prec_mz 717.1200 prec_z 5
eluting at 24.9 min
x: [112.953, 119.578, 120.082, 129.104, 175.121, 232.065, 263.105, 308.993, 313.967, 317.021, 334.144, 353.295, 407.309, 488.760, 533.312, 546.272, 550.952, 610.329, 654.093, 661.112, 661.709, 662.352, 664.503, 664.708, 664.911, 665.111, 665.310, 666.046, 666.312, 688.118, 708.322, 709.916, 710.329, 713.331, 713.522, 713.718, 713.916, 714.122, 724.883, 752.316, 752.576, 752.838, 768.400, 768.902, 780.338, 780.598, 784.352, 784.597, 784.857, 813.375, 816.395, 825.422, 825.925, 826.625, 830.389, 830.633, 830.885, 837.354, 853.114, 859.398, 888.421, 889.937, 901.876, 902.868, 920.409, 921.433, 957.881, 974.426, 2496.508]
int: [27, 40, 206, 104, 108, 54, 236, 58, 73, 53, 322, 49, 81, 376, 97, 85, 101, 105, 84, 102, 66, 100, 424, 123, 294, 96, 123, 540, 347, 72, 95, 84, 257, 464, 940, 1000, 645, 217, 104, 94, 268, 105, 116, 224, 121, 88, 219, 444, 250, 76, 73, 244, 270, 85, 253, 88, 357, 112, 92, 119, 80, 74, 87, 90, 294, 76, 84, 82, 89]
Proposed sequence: FDALKDDDSGDHDQN(deam)EENSTQKDGEKEKTER, possible, 50% / FDALKDDDSGDHDQNEENSTQKDGEKEKTER at M+1, unlikely, 15% / FDALKDDDSGDHDQ(deam)NEENSTQKDGEKEKTER, unlikely, 15% / another sequence or form, unlikely, 20%
Neutral mass: 3580.564 Da
Identified fragments under the best match: 120.082 = imm(F); 175.121 = y1; 263.105 = b2; 334.144 = b3; 488.760 = y8^2+; 533.312 = y4; 546.272 = y9^2+; 610.329 = y10^2+; 662.352 = y5; 713.522 = prec-H2O^5+; 713.718 = prec-NH3^5+; 713.916 = prec-NH3^5+ 13C; 714.122 = prec-NH3^5+ 13C2; 724.883 = y12^2+; 768.400 = y13^2+; 780.338 = b14^2+; 816.395 = y14-H2O^2+; 825.422 = y14^2+; 825.925 = y14^2+ 13C; 889.937 = y15^2+; 920.409 = b8; 957.881 = b17-H2O^2+

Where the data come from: The sample under study is from Homo sapiens. Digestion of the proteins employed trypsin. The peptide ions were fragmented by HCD.